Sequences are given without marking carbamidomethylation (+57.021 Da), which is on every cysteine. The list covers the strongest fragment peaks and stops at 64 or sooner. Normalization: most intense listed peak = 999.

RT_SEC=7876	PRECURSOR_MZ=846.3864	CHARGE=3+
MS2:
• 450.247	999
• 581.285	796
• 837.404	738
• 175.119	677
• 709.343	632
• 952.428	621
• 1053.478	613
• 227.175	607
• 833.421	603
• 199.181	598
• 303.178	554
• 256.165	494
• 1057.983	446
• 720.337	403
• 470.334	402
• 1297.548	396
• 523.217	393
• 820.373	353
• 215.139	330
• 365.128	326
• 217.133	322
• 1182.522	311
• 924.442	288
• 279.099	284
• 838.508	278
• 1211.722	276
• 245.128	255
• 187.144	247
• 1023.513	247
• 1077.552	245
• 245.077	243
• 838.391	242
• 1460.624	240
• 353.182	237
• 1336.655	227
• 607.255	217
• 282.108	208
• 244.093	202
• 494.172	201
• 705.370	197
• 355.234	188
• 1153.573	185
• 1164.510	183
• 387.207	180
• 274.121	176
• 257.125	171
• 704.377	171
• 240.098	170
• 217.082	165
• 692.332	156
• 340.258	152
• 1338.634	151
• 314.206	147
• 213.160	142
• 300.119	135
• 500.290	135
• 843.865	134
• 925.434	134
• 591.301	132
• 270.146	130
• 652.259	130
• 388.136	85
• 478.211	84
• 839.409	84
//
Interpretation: ILLCGFEPFYDETDQQMFQR [secure]
PTMs: only the fixed ones | Formula: C114H165N27O35S2 | Precursor mass error: -1.1 ppm
Fragment ions: y1 (175.119), a2 (199.181), int. TD (217.082), int. PF-CO (217.133), b2 (227.175), int. DQ (244.093), int. DE (245.077), int. PF (245.128), int. QQ (257.125), int. LC (274.121), int. YD (279.099), y2 (303.178), b3 (340.258), int. CGF (365.128), int. LLC (387.207), y3 (450.247), int. LCGF (478.211), int. CGFE (494.172), b4 (500.290), int. PFYD (523.217), y4 (581.285), int. PFYDE (652.259), b6 (704.377), y5 (709.343), y6-NH3 (820.373), b7 (833.421), y6 (837.404), y13-H2O^2 (843.865), y7 (952.428), y8 (1053.478), b9 (1077.552), y9-H2O (1164.510), y9 (1182.522), y10 (1297.548), y11 (1460.624)

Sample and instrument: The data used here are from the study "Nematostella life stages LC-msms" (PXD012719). Sample origin: Nematostella vectensis. The peptides result from digestion with trypsin. Measured on Q Exactive (HCD).